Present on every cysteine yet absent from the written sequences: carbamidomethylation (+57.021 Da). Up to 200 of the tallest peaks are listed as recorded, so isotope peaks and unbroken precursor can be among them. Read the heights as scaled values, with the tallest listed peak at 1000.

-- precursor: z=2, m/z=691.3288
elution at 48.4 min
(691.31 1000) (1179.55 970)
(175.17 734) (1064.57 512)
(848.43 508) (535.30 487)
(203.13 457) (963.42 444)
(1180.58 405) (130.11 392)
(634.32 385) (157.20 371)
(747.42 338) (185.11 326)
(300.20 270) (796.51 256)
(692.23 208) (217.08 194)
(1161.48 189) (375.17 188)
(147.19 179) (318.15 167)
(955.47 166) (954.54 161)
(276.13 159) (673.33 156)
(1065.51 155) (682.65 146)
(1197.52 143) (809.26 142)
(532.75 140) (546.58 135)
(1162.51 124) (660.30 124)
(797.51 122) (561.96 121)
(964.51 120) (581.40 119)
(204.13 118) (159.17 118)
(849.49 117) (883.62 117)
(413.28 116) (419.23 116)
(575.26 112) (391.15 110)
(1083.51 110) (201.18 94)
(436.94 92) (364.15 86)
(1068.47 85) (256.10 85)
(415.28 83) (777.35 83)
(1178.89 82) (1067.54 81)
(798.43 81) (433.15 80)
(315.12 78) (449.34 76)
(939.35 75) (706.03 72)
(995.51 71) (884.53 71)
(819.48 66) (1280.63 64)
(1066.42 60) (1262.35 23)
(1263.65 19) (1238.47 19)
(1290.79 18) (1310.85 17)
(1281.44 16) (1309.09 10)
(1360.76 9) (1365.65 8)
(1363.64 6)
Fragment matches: y1-NH3 at 130.11, y1 at 147.19, a2 at 175.17, b2-H2O at 185.11, b2 at 203.13, y2 at 276.13, b3-H2O at 300.20, b3 at 318.15, y3 at 375.17, a4 at 391.15, b4 at 419.23, y9++ at 532.75, y4 at 535.30, y10-H2O++ at 581.40, y5 at 634.32, prec-H2O++ at 682.65, y6 at 747.42, a8 at 819.48, y7 at 848.43, y7 isotope at 849.49, y8 at 963.42, y8 isotope at 964.51, y9 at 1064.57, y9 isotope at 1065.51, y10 at 1179.55, y10 isotope at 1180.58, y11-NH3 at 1263.65, y11 at 1280.63, y11 isotope at 1281.44
Suggested sequence: TTDTDTLVCVEK (0.99)
Calculated monoisotopic mass: 1380.6443 Da | Share of listed intensity explained: 58% | Protein: Titin isoform X1 (ttn.1, A0AC58GHJ4) | Order not shown by the fragments: none

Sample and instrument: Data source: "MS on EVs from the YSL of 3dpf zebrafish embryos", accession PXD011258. This sample is of Danio rerio origin. Experimental condition: material: extracellular vesicles. Digested with trypsin. Fragmentation: HCD; instrument: LTQ Orbitrap. Fragment masses are of low resolution, good to about 0.5 m/z.